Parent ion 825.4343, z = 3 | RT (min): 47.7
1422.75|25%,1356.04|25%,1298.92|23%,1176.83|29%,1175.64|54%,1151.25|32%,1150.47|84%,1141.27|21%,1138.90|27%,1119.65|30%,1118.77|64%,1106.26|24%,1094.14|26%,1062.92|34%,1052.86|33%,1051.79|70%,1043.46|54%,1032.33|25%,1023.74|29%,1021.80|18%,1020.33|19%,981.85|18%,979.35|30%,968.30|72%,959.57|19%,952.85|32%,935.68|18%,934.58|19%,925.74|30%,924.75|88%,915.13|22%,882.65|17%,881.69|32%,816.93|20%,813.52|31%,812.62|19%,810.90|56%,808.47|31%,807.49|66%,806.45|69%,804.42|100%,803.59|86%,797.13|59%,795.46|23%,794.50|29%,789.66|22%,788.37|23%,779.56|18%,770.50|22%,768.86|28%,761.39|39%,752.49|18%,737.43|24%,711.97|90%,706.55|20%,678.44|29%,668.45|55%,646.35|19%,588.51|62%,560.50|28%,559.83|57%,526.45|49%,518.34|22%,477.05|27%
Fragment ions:
ion	m/z
y4	518.34
y5	646.35
y6	806.45
y7	934.58
y8	1021.80
y9	1118.77
y9 2+	559.83
y10	1175.64
y10 2+	588.51
y11 2+	668.45
y12	1422.75
y12 2+	711.97
y13 2+	761.39
y14 2+	797.13
b16 2+	915.13
b17 2+	979.35
b18 2+	1043.46
b19 2+	1094.14
b6-NH3 or y13-H2O 2+	752.49
y9 M+1	1119.65
y10 M+1	1176.83
Rank 1: KLVK[+58.0055]EIIAVSC[+57.0215]GPSQC[+57.0215]QETIR, probability 0.35; else K[+58.0055]LVKEIIAVSC[+57.0215]GPSQC[+57.0215]QETIR, probability 0.35
Precursor neutral mass: 2473.281 Da

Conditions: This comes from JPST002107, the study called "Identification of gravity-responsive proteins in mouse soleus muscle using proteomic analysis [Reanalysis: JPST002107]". The material is from Mus musculus. Proteins were subjected to digestion with trypsin. How were the spectra acquired? On LTQ Orbitrap Elite, using CID. MS2 resolution: low (0.5 m/z tolerance).